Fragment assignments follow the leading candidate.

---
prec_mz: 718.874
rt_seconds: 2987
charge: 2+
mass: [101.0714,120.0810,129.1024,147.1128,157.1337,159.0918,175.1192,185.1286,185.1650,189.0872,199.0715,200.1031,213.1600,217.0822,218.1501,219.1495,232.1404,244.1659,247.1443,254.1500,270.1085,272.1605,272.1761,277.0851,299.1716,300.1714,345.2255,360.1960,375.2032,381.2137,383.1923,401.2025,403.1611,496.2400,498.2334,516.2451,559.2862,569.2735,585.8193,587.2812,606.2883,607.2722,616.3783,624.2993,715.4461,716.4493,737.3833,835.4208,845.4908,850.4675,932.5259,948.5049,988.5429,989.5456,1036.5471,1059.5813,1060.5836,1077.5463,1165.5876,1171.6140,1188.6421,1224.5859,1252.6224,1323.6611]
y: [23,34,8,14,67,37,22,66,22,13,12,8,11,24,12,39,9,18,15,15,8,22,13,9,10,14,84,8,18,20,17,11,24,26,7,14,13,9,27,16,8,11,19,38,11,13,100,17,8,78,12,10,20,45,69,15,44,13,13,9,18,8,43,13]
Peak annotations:
101.0714	immonium Q
129.1024	y1-H2O
147.1128	y1
157.1337	a2
159.0918	immonium W
185.1286	b2
189.0872	internal-SE-CO
199.0715	internal-SE-H2O
217.0822	internal-SE
218.1501	y2
244.1659	a3
254.1500	b3-H2O
272.1605	b3
272.1761	internal-WI-CO
300.1714	internal-WI
381.2137	y3
383.1923	b4-H2O
401.2025	b4
403.1611	internal-SEW
496.2400	y4
516.2451	internal-SEWI
559.2862	a5
569.2735	b5-H2O
587.2812	b5
606.2883	y5-H2O
607.2722	y5-NH3
624.2993	y5
737.3833	y6
850.4675	y7
1036.5471	y8
1165.5876	y9
1252.6224	y10
1323.6611	y11
What it could be:
  LASEWIIQDYAK (almost certain, 99%)
Elemental formula: C67H101N15O20 | Cleavages seen: 11 of 11 | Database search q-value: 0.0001 | Taxon: Synechocystis sp.

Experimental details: Organism: Synechocystis sp. PCC 6803 substr. GT-I. Conditions of this sample: strain: PCC 6803 substrain GT-I; material: cells; medium: BG-11; setting: turbidostat photobioreactor, artificial day-night light regime, 7% CO2. Digestion protease: trypsin. Mass spectrometer: Q Exactive HF. Fragmentation method: HCD.